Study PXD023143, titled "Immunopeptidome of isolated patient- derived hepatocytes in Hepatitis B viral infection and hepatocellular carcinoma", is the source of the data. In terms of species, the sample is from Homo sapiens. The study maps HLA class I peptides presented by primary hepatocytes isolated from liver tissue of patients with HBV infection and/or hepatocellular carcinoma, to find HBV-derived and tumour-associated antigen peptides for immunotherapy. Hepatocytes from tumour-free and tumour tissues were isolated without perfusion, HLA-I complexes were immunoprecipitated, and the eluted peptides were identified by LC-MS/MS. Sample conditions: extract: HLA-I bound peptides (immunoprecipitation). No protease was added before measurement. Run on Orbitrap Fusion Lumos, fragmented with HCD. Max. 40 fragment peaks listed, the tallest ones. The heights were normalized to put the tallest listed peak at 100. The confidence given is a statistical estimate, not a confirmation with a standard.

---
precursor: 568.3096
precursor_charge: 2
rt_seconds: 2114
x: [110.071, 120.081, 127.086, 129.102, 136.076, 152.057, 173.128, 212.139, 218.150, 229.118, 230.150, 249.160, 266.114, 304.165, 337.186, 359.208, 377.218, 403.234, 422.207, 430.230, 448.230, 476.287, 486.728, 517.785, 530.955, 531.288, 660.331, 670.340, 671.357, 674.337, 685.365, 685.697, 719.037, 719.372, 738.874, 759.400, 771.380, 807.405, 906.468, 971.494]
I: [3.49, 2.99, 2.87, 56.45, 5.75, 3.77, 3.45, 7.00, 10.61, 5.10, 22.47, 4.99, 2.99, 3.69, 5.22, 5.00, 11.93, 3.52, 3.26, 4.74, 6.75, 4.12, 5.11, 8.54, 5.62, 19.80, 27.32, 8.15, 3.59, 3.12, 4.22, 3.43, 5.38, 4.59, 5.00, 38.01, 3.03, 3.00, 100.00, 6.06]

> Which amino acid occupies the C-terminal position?
V, valine.

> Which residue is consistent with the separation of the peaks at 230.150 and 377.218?
For a gap of 147.068, the match is phenylalanine (F), with residue mass 147.068.

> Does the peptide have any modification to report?
No, there is none to report.

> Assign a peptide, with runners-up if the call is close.
#1 TKFVEGAREV, 99%

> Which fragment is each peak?
y8 (906.468) | y7 (759.400) | y6 (660.331) | b2 (230.150) | y5 (531.288) | b3 (377.218) | y9++ (517.785) | b2-H2O (212.139) | y2-H2O (229.118) | b3-H2O (359.208) | b4 (476.287) | y3 (403.234) | immonium F (120.081)